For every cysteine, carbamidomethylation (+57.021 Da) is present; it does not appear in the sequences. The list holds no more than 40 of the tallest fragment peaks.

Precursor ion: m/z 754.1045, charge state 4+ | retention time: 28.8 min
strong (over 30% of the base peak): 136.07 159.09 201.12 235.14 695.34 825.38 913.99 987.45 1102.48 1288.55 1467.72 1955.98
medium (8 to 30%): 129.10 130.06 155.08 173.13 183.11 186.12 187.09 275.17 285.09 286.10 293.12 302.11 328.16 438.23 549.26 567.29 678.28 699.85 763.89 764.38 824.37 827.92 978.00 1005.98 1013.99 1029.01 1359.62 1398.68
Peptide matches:
- YVKDIDKYEMIQQAWDYEQEYGAK	0.90
Modified residues: none
Chemical formula: C137H197N31O44S
Calculated mass: 3012.3851 Da
Mass error: +1.2 ppm
Matched intensity: 63%
Bond coverage: 10 of 23
Observed mass: 3012.389 Da
Residues the ladder does not order: Y1-I11, Q19-E20, G22-K24
Explained peaks:
129.10: y1-H2O
136.07: Y immonium
159.09: W immonium
201.12: y2-NH3
235.14: a2
275.17: y3
293.12: internal-YE
302.11: internal-WD
328.16: internal-QQA
438.23: y4
549.26: y5-H2O
695.34: y6
699.85: b11^2
763.89: b12^2
824.37: y7
827.92: b13^2
987.45: y8
1013.99: b16^2
1102.48: y9
1288.55: y10
1398.68: b11

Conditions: Protease: trypsin. Data acquired on TripleTOF 6600+.